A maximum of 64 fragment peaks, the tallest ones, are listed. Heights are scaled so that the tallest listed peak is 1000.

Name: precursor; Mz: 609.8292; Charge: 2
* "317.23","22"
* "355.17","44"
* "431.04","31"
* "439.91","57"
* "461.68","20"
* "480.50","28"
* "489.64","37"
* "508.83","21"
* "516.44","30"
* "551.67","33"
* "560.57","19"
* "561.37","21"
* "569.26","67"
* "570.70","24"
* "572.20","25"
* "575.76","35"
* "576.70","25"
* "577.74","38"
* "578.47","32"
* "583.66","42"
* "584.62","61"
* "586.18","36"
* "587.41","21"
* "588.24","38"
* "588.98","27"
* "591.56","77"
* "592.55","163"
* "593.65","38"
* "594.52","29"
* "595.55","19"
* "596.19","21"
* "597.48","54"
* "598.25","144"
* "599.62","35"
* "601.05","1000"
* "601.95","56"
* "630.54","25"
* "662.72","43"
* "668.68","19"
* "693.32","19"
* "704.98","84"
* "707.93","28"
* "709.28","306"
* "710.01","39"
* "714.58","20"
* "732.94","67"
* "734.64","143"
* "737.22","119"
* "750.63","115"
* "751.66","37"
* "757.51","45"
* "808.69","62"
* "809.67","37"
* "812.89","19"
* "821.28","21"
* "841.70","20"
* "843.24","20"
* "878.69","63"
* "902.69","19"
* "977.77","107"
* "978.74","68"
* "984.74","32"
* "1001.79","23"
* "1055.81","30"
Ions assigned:
516.44 y5
750.63 y7 +SM(ox)
878.69 y8 +Q
977.77 y9 +V
902.69 b8
1001.79 b9 +V
757.51 b7-NH3
984.74 b9-NH3
1055.81 b10-NH3
601.05 prec-H2O(2+)
751.66 y7 13C
978.74 y9 13C
Candidates: {"QIVQSM(ox)AQVAK": "confident"}
Modified residues: oxidation on M6
Calculated mass: 1217.6438 Da
Intensity explained: 38%
Protein's organism: Selaginella moellendorffii
Measured neutral mass: 1217.644 Da
Order not shown by the fragments: Q1-I2, S5-M6, A7-Q8, A10-K11

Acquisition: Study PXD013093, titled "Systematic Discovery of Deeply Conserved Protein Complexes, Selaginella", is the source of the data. Sample: Selaginella moellendorffii. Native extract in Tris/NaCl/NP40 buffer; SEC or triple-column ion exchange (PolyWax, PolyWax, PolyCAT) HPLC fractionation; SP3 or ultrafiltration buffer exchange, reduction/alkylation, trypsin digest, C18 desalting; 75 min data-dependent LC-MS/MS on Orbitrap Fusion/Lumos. The sample: run type: fraction series; material: green tissue; extract: native protein extract, size exclusion chromatography; fraction: SEC fraction 03. Proteolysis: trypsin. Instrument | Orbitrap Fusion Lumos. The fragment scans are low resolution (about ±0.5 m/z).